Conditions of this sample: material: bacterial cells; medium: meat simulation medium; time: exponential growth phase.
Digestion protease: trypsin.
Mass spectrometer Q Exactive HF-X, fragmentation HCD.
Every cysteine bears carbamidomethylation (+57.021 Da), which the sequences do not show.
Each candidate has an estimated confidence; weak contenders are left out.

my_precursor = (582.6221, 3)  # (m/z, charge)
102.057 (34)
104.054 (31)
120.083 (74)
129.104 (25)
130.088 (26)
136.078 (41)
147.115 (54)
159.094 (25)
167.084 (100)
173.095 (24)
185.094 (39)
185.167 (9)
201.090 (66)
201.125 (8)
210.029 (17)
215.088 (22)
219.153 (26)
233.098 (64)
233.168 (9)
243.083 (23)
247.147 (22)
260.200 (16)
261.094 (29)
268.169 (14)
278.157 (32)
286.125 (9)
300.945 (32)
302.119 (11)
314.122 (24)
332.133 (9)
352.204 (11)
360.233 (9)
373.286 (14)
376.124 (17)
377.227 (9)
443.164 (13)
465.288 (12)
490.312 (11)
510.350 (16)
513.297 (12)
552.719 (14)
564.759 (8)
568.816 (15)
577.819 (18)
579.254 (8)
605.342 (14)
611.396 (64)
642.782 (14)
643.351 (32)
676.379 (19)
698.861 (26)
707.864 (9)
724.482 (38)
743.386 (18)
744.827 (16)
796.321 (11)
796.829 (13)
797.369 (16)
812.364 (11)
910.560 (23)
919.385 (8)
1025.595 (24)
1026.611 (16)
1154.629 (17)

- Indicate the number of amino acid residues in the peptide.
  Peptide length = 14 residues.

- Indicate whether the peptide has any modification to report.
  No.

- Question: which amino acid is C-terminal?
  K, lysine.

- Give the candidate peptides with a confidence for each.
  1. EMAEMEDWITHLLK | 99%

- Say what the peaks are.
  - 102.06: a1
- 104.05: imm. M
- 129.10: y1-H2O
- 130.09: y1-NH3
- 147.12: y1
- 159.09: imm. W
- 173.10: int AE-CO
- 201.09: int AE
- 233.10: a2
- 243.08: b2-H2O
- 260.20: y2
- 261.09: b2
- 302.12: int DW
- 314.12: b3-H2O
- 332.13: b3
- 352.20: int ITH
- 373.29: y3
- 376.12: int MED
- 443.16: b4-H2O
- 465.29: int ITHL
- 510.35: y4
- 513.30: y8^2
- 568.82: y9-H2O^2
- 577.82: y9^2
- 611.40: y5
- 643.35: y10^2
- 698.86: y11-H2O^2
- 707.86: y11^2
- 724.48: y6
- 743.39: y12^2
- 910.56: y7
- 1025.60: y8
- 1154.63: y9

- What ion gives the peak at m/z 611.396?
  m/z 611.396 = y5; the last 5 residues (THLLK), charge 1+.

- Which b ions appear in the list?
  b2 and b3.